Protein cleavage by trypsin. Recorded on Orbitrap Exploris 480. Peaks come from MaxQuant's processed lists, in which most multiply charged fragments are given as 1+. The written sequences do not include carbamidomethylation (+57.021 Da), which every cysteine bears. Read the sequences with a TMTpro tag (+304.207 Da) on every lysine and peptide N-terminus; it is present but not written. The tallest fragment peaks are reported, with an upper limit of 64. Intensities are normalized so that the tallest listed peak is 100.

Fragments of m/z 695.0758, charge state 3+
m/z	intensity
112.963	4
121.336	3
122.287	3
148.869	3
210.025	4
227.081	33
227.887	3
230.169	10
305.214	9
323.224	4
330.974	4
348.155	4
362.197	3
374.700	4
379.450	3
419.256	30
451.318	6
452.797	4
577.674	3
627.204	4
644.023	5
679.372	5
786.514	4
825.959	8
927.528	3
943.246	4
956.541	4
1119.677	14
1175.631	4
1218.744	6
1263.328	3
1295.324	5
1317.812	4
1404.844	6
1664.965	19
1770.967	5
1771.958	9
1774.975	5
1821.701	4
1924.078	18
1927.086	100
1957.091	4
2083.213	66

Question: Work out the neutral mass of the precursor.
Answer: That works out to 2082.206 Da: (m/z − 1.00728) × 3.

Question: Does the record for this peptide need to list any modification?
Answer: No, none.

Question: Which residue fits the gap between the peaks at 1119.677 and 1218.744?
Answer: The gap equals 99.067 and corresponds to valine (V), which has a residue mass of 99.068.

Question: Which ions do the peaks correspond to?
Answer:
m/z 451.318: y1
m/z 452.797: y5^2
m/z 1119.677: y8
m/z 1218.744: y9
m/z 1317.812: y10
m/z 1404.844: y11
m/z 1664.965: y13
m/z 419.256: b1
m/z 679.372: b3
m/z 786.514: y4-NH3
m/z 2083.213: p
m/z 348.155: PYS internal
m/z 305.214: cleaved tag

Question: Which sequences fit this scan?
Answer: NPYSVVSGATPVRK
Confidence: 99%

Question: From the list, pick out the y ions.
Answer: y1, y5, y8, y9, y10, y11 and y13.

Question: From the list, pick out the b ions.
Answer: b1 and b3.

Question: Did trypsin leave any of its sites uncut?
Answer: Cleavage was missed after R13, for a total of 1.

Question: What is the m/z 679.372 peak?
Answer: The signal at m/z 679.372 corresponds to b3, namely the first 3 residues (NPY), charge 1+.